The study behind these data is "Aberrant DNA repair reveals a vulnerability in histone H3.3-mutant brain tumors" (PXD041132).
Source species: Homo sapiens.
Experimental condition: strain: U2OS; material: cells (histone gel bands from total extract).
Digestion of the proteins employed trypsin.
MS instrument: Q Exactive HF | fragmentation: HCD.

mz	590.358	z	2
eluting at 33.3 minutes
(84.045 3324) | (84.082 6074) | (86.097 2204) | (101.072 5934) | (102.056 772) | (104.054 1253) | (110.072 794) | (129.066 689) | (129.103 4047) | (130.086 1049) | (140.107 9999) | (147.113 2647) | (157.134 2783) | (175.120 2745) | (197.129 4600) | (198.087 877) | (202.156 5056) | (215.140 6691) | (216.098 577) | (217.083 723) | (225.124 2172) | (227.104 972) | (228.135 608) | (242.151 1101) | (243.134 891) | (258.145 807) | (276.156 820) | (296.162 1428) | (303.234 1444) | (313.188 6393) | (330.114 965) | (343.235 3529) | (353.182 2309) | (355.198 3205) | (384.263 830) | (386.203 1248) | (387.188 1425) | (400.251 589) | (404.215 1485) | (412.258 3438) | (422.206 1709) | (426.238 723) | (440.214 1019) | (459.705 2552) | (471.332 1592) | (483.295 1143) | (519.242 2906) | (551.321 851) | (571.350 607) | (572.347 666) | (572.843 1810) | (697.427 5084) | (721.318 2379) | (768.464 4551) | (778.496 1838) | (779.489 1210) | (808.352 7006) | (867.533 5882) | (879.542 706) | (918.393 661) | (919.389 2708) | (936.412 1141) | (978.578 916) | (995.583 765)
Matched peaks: y1 +K = 147.113, y3 +PV = 343.235, y4 +K = 471.332, y6 +PE = 697.427, y7 +A = 768.464, y8 +V = 867.533, y9 +Q = 995.583, b2 +K[+56.0262]Q = 313.188, b3 +V = 412.258, b4 +A = 483.295, b6++ +PE = 355.198, y1-H2O = 129.103, y1-NH3 = 130.086, b2-NH3 = 296.162, a1 = 157.134, a3 = 384.263, APEK internal = 426.238, PEKPV internal = 551.321, imm. E-H2O = 84.045, imm. K-NH3 = 84.082, imm. Q = 101.072, imm. E = 102.056
Top hit: K[+56.0262]QVAPEKPVK
Reliability: 90%
Modifications: propionylation on K1
Theoretical neutral mass: 1178.7023 Da
Bond coverage: 7 of 9
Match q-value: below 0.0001
Protein's organism: Homo sapiens